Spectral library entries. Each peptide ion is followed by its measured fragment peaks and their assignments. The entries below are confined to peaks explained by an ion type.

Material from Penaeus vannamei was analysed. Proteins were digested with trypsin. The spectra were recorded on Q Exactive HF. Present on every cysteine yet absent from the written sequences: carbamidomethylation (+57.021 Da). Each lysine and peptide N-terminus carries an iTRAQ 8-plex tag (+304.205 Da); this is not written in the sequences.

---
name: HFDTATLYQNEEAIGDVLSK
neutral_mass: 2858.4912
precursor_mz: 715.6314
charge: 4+
moz: [101.071, 102.055, 110.072, 136.076, 373.133, 442.270, 451.316, 480.247, 489.260, 536.791, 538.349, 545.796, 627.329, 651.432, 691.362, 704.371, 748.383, 750.503, 812.900, 877.425, 912.930, 922.551, 959.495, 977.505, 1090.585, 1253.651, 1381.685]
int: [70, 23, 15, 56, 15, 16, 77, 72, 31, 39, 100, 40, 17, 67, 28, 16, 17, 16, 30, 28, 21, 42, 22, 17, 29, 19, 13]
ann: ["imm. Q", "imm. E", "imm. H", "imm. Y", "internal NEE", "b1", "y1", "b6-H2O 2+", "b6 2+", "b7-H2O 2+", "y2", "b7 2+", "b8 2+", "y3", "b9 2+", "b3", "b10 2+", "y4", "b11 2+", "b12 2+", "b13 2+", "y6", "b6-H2O", "b6", "b7", "b8", "b9"]
Confidence: very strong, 99%

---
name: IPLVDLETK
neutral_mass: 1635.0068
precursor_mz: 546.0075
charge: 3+
moz: [102.055, 305.209, 390.299, 418.294, 425.239, 451.315, 552.363, 628.432, 663.397, 681.410, 794.492, 842.526, 891.492, 909.519]
int: [4, 21, 8, 100, 23, 25, 31, 21, 8, 12, 3, 21, 4, 5]
ann: ["imm. E", "tag ion", "a1", "b1", "internal PLVD", "y1", "y2", "b3", "y3-H2O", "y3", "y4", "b5", "y5-H2O", "y5"]
Confidence: very strong, 99%

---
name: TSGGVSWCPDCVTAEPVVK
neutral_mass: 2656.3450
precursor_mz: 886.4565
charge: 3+
moz: [133.043, 159.091, 169.133, 173.092, 197.128, 213.087, 373.117, 373.756, 406.257, 451.315, 472.185, 550.385, 607.333, 649.457, 678.407, 706.402, 746.505, 775.426, 793.434, 875.550, 946.584, 961.503, 979.514, 1047.636, 1111.548, 1139.542, 1351.624]
int: [20, 19, 17, 10, 17, 15, 37, 18, 10, 60, 9, 34, 13, 6, 10, 33, 100, 14, 26, 13, 11, 15, 22, 17, 12, 53, 8]
ann: ["imm. C(cam)", "imm. W", "internal PV-CO", "internal TA", "internal PV", "internal PD", "internal CPD", "y4 2+", "b1", "y1", "internal PDCV", "y2", "b4", "y3", "a5", "b5", "y4", "b6-H2O", "b6", "y5", "y6", "b7-H2O", "b7", "y7", "a8", "b8", "b10"]
Confidence: very strong, 99%